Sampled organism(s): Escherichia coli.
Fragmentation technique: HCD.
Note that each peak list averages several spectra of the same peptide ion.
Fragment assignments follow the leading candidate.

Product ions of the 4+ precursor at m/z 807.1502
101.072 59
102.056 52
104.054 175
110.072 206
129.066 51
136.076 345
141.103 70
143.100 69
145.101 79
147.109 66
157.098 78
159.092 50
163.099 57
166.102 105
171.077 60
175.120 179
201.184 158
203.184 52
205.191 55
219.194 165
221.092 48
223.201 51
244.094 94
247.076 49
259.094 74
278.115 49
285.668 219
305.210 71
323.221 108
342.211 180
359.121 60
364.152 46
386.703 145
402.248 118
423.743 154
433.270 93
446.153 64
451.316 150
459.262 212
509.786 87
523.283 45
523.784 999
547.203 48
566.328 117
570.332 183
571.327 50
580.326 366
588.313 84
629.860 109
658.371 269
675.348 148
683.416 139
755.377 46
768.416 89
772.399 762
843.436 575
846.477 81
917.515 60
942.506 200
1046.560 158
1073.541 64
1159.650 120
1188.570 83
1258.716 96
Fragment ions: 175.12 [y1], 402.25 [y4], 588.31 [y6], 675.35 [y7], 772.40 [y8], 386.70 [y8²⁺], 843.44 [y9], 942.51 [y10], 1073.54 [y11], 1188.57 [y12], 433.27 [b2], 570.33 [b3], 285.67 [b3²⁺], 683.42 [b4], 342.21 [b4²⁺], 846.48 [b5], 423.74 [b5²⁺], 917.52 [b6], 459.26 [b6²⁺], 1046.56 [b7], 523.78 [b7²⁺], 1159.65 [b8], 580.33 [b8²⁺], 1258.72 [b9], 629.86 [b9²⁺], 658.37 [b10²⁺], 768.42 [b12²⁺], 755.38 [y8-NH3], 571.33 [b8-H2O²⁺], 101.07 [int GA-CO], 129.07 [int GA], 157.10 [int VG], 221.09 [int GY], 244.09 [int DGA], 247.08 [int DM], 278.12 [int GYG], 359.12 [int DGAD], 364.15 [int YAE], 102.06 [imm E], 104.05 [imm M], 110.07 [imm H], 136.08 [imm Y], 305.21 [intact tag]
Proposed sequence: (itraq8)-GAHIYAEIVGYGATSDGADMVAPSGEGAVR
Certainty: secure, 99%
Competing matches: none close
Modifications: an iTRAQ 8-plex tag on the N-terminus; Molecular formula: C132[13C]7H217N38[15N]O47S; Monoisotopic mass: 3224.5715 Da; Intensity explained: 81%; Bonds covered: 19 of 29; Protein: 3-oxoacyl-[acyl-carrier-protein] synthase 1 (fabB, P0A953); Residues: 250-279; Order taken from the database: G1-A2, Y11-G12, A13-A18, G25-E26, G27-V29